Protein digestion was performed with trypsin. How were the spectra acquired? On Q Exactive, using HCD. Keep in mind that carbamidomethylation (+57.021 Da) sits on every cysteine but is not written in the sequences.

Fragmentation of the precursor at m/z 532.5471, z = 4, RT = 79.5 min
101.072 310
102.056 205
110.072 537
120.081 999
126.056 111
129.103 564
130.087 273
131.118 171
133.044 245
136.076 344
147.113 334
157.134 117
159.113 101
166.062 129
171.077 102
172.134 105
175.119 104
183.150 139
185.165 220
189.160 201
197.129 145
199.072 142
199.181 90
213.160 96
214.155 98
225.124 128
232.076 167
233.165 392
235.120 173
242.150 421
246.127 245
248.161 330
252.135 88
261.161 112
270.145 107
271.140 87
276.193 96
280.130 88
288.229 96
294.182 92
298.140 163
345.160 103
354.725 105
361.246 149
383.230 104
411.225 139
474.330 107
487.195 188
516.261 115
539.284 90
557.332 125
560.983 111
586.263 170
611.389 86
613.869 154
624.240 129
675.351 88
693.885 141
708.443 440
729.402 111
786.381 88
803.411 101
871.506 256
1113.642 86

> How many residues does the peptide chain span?
17 residues long.

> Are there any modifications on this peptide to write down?
Yes. The peptide carries the following: a diglycine remnant of ubiquitin on K10.

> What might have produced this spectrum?
ESVLQLACLK[+114.0429]YPHLITK (99%)

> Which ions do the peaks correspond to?
m/z 147.113: y1 +K
m/z 248.161: y2 +T
m/z 361.246: y3 +I
m/z 474.330: y4 +L
m/z 611.389: y5 +H
m/z 708.443: y6 +P
m/z 354.725: y6++
m/z 871.506: y7 +Y
m/z 1113.642: y8 +K[+114.0429]
m/z 613.869: y9++ +L
m/z 693.885: y10++ +C
m/z 729.402: y11++ +A
m/z 129.103: y1-H2O
m/z 130.087: y1-NH3
m/z 199.072: b2-H2O
m/z 298.140: b3-H2O
m/z 411.225: b4-H2O
m/z 539.284: b5-H2O
m/z 102.056: a1
m/z 345.160: int(LAC)
m/z 516.261: int(CLK[+114.0429])
m/z 101.072: imm. Q
m/z 110.072: imm. H
m/z 133.044: imm. C(cam)
m/z 136.076: imm. Y

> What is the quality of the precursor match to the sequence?
Calculation gives m/z 532.5462, hence an error of +1.6 ppm.

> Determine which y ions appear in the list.
y1, y2, y3, y4, y5, y6, y7, y8, y9, y10 and y11.